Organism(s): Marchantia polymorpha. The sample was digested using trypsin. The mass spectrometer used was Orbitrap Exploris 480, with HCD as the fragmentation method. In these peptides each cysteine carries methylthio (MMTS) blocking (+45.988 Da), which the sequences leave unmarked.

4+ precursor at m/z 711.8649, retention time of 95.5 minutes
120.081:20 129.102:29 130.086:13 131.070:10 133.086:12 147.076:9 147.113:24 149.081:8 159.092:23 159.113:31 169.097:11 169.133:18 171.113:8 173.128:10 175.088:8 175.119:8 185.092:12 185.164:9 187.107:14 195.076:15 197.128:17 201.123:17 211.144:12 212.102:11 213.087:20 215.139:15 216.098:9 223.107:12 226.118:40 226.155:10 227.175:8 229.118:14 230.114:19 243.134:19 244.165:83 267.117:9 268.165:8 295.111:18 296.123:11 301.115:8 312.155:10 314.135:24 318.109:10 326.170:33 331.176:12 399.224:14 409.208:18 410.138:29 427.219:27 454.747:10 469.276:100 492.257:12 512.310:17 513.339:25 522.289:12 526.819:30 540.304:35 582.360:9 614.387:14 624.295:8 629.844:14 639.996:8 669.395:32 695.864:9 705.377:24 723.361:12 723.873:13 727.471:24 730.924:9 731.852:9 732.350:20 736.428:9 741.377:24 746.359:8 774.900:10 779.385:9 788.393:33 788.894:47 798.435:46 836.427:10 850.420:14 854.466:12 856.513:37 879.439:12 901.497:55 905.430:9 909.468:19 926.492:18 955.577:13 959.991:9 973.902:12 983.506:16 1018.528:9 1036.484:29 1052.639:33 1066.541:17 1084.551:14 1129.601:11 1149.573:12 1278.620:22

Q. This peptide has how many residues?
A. Residue count: 26.

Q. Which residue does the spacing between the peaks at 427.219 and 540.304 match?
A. The gap comes to 113.085. The residue that fits is leucine or isoleucine (L/I), residue mass 113.084.

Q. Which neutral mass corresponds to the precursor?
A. Applying (m/z − 1.00728) × 4 yields 2843.430 Da.

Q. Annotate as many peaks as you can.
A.
m/z 129.10: y1-H2O
m/z 130.09: y1-NH3
m/z 147.11: y1
m/z 211.14: b2
m/z 226.16: y2-H2O
m/z 244.17: y2
m/z 268.17: int(PVA)
m/z 296.12: int(PDT-H2O)
m/z 314.14: int(PDT)
m/z 318.11: int(MGE)
m/z 326.17: b3
m/z 399.22: a4
m/z 409.21: b4-H2O
m/z 427.22: b4
m/z 454.75: y8-H2O^2
m/z 469.28: y4
m/z 492.26: int(PVASH)
m/z 512.31: a5
m/z 522.29: b5-H2O
m/z 540.30: b5
m/z 582.36: y5
m/z 629.84: b12^2
m/z 669.40: y6
m/z 723.87: b14^2
m/z 736.43: b7
m/z 779.39: b15-H2O^2
m/z 788.39: b15^2
m/z 788.89: b15^2 13C
m/z 798.44: y7
m/z 836.43: b16-NH3^2
m/z 926.49: y8
m/z 959.99: b18^2

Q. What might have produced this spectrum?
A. LPDTLPVASHVQMGELETQESIPQPK
Probability: 99%
Probable second peptide in the scan: APTSPTSVIETPVEITPAVVK [z=3] - b2 169.10, y5 513.34, y6 614.39, y7 727.47, b8 741.38, b9 854.47, y8 856.51, y9 955.58, b10 983.51, y10 1052.64, b11 1084.55